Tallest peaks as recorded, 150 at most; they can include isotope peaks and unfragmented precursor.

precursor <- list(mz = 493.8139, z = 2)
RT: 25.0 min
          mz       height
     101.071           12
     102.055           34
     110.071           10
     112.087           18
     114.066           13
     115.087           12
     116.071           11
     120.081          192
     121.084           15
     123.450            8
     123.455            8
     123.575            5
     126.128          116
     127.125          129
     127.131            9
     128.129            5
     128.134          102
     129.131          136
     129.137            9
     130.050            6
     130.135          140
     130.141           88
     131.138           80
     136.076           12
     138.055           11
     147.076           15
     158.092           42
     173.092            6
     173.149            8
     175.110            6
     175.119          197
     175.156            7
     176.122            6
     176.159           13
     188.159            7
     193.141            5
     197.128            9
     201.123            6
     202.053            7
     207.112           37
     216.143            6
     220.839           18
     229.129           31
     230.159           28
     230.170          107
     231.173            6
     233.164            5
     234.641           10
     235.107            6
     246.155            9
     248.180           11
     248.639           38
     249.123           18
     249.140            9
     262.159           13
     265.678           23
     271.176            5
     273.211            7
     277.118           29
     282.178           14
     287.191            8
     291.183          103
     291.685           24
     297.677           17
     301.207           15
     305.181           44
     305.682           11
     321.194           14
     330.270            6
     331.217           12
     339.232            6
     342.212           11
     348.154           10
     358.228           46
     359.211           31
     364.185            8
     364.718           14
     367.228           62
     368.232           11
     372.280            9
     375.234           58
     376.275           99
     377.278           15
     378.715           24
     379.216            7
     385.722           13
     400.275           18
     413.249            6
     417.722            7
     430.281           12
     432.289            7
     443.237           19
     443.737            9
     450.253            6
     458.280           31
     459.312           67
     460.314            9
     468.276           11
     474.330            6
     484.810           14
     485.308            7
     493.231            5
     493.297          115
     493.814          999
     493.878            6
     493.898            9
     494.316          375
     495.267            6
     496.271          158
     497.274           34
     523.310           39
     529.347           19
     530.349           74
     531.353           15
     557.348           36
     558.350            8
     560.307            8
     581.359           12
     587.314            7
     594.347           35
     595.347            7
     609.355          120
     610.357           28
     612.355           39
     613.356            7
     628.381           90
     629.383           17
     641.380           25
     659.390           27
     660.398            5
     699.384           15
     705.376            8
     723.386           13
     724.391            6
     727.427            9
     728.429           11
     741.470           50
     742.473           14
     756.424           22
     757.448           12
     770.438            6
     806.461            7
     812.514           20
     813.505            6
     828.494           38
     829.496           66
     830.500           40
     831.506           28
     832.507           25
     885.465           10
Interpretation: [TMT6plex]-EVVALAR [almost certain]
Formula: C41[13C]4H80N11[15N]O12; Theoretical neutral mass: 985.6123 Da; Backbone bonds with an ion: 6 of 6; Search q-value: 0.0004
Fragment matches: y1 at 175.119, y2 at 246.155, y4 at 430.281, y5 at 529.347, b1 at 359.211, b2 at 458.280, b3 at 557.348, b4 at 628.381, b5 at 741.470, b6 at 812.514, y1-NH3 at 158.092, y2-NH3 at 229.129, y3-NH3 at 342.212, y4-NH3 at 413.249, a1 at 331.217, p-H2O++ at 484.810, p++ at 493.814, E immonium at 102.055, R-NH3 immonium at 112.087, intact tag at 230.170, tag reporter at 126.128, tag reporter at 127.125, tag reporter at 127.131, tag reporter at 128.129, tag reporter at 128.134, tag reporter at 129.131, tag reporter at 129.137, tag reporter at 130.135, tag reporter at 130.141, tag reporter at 131.138, y1 iso1 at 176.122, intact tag iso1 at 231.173, p-H2O++ iso1 at 485.308, p++ iso1 at 494.316, b3 iso1 at 558.350, b4 iso1 at 629.383, b5 iso1 at 742.473
Probably co-isolated: [TMT6plex]-HEIFEAM[Oxidation]K[TMT6plex] (3+, m/z 493.61): y1 at 376.275, b2 at 496.271, y2 at 523.310, y3 at 594.347, b3 at 609.355, y4 at 723.386, b4 at 756.424, b5 at 885.465

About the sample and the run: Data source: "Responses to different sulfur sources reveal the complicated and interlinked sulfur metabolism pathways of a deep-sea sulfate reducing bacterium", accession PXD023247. The sample comes from Oceanidesulfovibrio marinus. Sample conditions: run type: fraction series; strain: CS1; material: cells. The proteins were cleaved with trypsin. Mass spectrometer Q Exactive Plus, fragmentation HCD.